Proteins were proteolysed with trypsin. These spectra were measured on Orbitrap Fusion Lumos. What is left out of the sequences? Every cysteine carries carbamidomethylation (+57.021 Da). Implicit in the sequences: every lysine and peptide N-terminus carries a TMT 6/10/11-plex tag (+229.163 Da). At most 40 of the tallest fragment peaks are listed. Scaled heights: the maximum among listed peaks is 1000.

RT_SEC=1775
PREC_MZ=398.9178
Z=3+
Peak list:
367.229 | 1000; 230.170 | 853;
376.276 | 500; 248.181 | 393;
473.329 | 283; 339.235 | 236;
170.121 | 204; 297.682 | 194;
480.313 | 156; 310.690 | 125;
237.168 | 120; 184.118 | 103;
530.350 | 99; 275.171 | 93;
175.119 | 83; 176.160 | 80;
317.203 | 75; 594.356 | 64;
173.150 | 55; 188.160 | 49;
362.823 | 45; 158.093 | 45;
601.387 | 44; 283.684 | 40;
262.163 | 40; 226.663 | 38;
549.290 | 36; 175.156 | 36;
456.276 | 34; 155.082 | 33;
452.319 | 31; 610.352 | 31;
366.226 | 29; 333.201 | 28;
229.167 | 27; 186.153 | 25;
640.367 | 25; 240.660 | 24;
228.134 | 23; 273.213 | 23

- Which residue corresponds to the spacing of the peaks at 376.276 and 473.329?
  Delta = 97.053; match: proline (P) (residue mass 97.053).

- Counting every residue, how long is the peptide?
  Residue count: 7.

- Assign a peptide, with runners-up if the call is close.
  HINAGPK
Certainty: firm

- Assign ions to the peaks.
  - internal GP, 155.082
- b1²⁺, 184.118
- internal IN, 228.134
- intact tag, 230.170
- y2²⁺, 237.168
- b2²⁺, 240.660
- b3²⁺, 297.682
- b4²⁺, 333.201
- a1, 339.235
- b1, 367.229
- y1, 376.276
- a2, 452.319
- y2, 473.329
- b2, 480.313
- y3, 530.350
- b3, 594.356
- y4, 601.387

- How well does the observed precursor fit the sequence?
  Using the theoretical m/z of 398.9168, one obtains an error of +2.5 ppm.

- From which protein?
  Transcriptional repressor NF-X1 (Nfx1, B1AY10), residues 263 to 269.